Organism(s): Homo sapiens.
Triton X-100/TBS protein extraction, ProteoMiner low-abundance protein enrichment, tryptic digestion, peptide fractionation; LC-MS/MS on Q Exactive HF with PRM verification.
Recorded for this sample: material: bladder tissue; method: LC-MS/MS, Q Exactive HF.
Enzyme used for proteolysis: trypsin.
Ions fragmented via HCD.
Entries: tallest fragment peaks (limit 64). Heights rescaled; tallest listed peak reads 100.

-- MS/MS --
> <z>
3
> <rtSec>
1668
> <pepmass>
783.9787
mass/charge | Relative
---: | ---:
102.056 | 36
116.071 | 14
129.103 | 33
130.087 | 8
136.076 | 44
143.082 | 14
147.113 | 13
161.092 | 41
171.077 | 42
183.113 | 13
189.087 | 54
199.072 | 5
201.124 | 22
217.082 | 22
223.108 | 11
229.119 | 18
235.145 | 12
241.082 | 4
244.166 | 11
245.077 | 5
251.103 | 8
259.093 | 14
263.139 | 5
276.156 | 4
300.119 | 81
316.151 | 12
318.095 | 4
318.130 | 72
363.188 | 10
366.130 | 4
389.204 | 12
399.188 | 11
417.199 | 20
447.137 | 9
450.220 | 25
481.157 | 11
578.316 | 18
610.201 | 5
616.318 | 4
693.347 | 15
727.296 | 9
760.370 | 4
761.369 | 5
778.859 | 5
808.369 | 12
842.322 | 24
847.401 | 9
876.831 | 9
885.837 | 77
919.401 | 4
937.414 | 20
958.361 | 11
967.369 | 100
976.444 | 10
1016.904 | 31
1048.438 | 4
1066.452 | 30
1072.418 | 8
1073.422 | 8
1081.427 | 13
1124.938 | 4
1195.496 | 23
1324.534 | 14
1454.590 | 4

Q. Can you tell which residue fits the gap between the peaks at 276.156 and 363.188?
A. Spacing 87.032 -> serine (S), residue mass 87.032.

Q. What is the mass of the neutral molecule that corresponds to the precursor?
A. Result 2348.914 Da; calc: (m/z − 1.00728) × 3.

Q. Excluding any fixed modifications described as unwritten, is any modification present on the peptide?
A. No, none to report.

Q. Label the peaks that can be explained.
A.
147.113,y1 +K
276.156,y2 +E
363.188,y3 +S
450.220,y4 +S
578.316,y5 +K
693.347,y6 +D
808.369,y7 +D
937.414,y8 +E
1066.452,y9 +E
1195.496,y10 +E
1324.534,y11 +E
727.296,y12++ +E
842.322,y14++ +DD
885.837,y15++ +S
967.369,y16++ +Y
1016.904,y17++ +V
1081.427,y18++ +E
1124.938,y19++ +S
189.087,b2 +TS
318.130,b3 +E
417.199,b4 +V
129.103,y1-H2O
130.087,y1-NH3
919.401,y8-H2O
1048.438,y9-H2O
876.831,y15-H2O++
958.361,y16-H2O++
1072.418,y18-H2O++
171.077,b2-H2O
300.119,b3-H2O
399.188,b4-H2O
161.092,a2
389.204,a4
199.072,internal SE-H2O
201.124,internal EV-CO
217.082,internal SE
223.108,internal YS-CO
229.119,internal EV
235.145,internal VY-CO
241.082,internal EE-H2O
245.077,internal DE
251.103,internal YS
259.093,internal EE
263.139,internal VY
316.151,internal SEV
318.095,internal SDD
366.130,internal YSD
447.137,internal SDDE
481.157,internal YSDD
102.056,imm(E)
136.076,imm(Y)

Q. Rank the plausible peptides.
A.
  TSEVYSDDEEEEEDDKSSEK (prob. 99%)

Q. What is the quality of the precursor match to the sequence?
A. From the calculated m/z, 783.9786, an error of +0.1 ppm follows.

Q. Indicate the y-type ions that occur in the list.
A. y1, y2, y3, y4, y5, y6, y7, y8, y9, y10, y11, y12, y14, y15, y16, y17, y18 and y19.